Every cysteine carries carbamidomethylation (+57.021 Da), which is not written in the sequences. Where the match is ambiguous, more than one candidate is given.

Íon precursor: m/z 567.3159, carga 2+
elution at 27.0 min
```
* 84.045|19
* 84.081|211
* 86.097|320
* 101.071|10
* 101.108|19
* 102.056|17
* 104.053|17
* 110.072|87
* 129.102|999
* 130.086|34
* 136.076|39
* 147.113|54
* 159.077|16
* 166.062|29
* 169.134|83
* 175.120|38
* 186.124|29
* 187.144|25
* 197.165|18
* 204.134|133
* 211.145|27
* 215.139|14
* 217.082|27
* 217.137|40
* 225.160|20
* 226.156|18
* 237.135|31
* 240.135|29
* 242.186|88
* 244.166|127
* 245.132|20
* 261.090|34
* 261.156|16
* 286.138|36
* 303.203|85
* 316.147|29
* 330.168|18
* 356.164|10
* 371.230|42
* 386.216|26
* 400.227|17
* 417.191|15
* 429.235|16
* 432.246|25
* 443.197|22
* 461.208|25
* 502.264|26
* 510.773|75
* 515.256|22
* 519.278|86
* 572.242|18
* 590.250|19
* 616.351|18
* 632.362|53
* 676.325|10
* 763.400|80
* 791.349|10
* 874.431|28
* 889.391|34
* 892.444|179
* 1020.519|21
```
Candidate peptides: {"LKEMISEVGK": "99%"}
Modifications: none
Formula: C49H88N12O16S
Error: +0.9 ppm
Intensity explained: 73%
Bond coverage: 9 of 9
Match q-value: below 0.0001
Protein: Polyketide synthase type I (MXAN_4300, Q1D4E8)
Protein positions: 1333-1342
Stretches of unproven order: none
Ions assigned:
imm E-H2O	84.05
imm K-NH3	84.08
imm L/I	86.10
imm K	101.11
imm E	102.06
imm M	104.05
y1-H2O	129.10
y1-NH3	130.09
y1	147.11
y2-H2O	186.12
y2	204.13
b2-NH3	225.16
b2	242.19
int EVG	286.14
y3	303.20
int ISE	330.17
b3	371.23
int ISEV	429.24
y4	432.25
int EMIS	461.21
b4	502.26
y9++	510.77
y5	519.28
y6	632.36
y7	763.40
y8-H2O	874.43
y8	892.44

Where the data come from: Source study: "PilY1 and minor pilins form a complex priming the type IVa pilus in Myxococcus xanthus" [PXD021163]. The origin of the sample is Myxococcus xanthus DK 1622. The sample: strain: DK1622 derivative. The digestion used trypsin. Which instrument? Q Exactive.